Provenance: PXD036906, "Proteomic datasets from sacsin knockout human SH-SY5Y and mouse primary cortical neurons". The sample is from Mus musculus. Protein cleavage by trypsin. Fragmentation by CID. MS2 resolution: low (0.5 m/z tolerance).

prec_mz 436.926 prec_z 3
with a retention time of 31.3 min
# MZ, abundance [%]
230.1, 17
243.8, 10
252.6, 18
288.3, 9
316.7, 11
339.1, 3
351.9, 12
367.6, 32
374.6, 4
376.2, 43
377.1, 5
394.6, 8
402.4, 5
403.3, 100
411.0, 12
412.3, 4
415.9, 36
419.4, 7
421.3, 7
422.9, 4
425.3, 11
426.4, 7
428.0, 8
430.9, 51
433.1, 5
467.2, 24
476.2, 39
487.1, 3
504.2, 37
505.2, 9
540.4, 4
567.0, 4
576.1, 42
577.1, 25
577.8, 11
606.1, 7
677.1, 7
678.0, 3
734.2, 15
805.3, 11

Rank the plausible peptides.
1. (tmt)-FTQAGAQK(tmt)	very high, 99%

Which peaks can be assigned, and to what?
y1 (376.2); y2 (504.2); y2++ (252.6); y3++ (288.3); y4++ (316.7); y5++ (351.9); y6++ (415.9); b3 (606.1); b4 (677.1); b4++ (339.1); b5 (734.2); b5++ (367.6); b6 (805.3); b6++ (403.3); y2-NH3 (487.1); b7++ or y7++ (467.2); p-H2O+++ (430.9); y2 13C (505.2); b4 13C (678.0)

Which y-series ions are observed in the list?
y1, y2, y3, y4, y5 and y6.

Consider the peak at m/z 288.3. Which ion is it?
The ion y3++ gives the peak at m/z 288.3; it corresponds to the last 3 residues (AQK), charge 2+.